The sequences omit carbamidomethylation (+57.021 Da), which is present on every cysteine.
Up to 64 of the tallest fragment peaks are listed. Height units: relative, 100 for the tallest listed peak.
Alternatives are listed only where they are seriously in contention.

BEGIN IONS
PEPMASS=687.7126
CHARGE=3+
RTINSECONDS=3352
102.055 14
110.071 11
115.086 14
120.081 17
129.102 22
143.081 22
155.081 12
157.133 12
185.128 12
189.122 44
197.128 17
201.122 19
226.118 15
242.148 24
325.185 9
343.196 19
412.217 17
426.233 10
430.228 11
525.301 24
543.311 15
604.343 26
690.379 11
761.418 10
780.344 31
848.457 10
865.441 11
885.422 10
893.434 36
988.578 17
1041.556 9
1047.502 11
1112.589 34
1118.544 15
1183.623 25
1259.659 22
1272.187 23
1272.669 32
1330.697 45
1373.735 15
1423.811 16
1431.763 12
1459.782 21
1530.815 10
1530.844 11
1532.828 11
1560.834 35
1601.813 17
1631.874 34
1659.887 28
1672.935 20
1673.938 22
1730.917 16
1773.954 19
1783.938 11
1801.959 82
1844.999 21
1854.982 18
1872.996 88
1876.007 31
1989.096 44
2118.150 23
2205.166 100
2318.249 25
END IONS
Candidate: AAVTSLFAKVKVDEVGGEALG
Assignment confidence: secure
Modifications: none
Mass error: +0.3 ppm
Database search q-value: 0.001
Protein: Hemoglobin fetal subunit beta (P02081)
Protein's organism: Bos taurus
Observed mass: 2060.116 Da
Residues whose order the peaks leave open: K9-V10, K11-E18, L20-G21
Interpreted peaks:
| m/z | ion |
|---|---|
| 102.055 | imm E |
| 115.086 | a2 |
| 120.081 | imm F |
| 143.081 | b2 |
| 189.122 | y2 |
| 242.148 | b3 |
| 325.185 | b4-H2O |
| 343.196 | b4 |
| 412.217 | b5-H2O |
| 430.228 | b5 |
| 525.301 | b6-H2O |
| 543.311 | b6 |
| 690.379 | b7 |
| 761.418 | b8 |
| 988.578 | b10 |
| 1783.938 | b18-H2O |
| 1801.959 | b18 |
| 1844.999 | a19 |
| 1854.982 | b19-H2O |
| 1872.996 | b19 |

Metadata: Sampled organism(s): Mus musculus. No protease step here; the peptides were measured undigested. Acquisition was done on Q Exactive.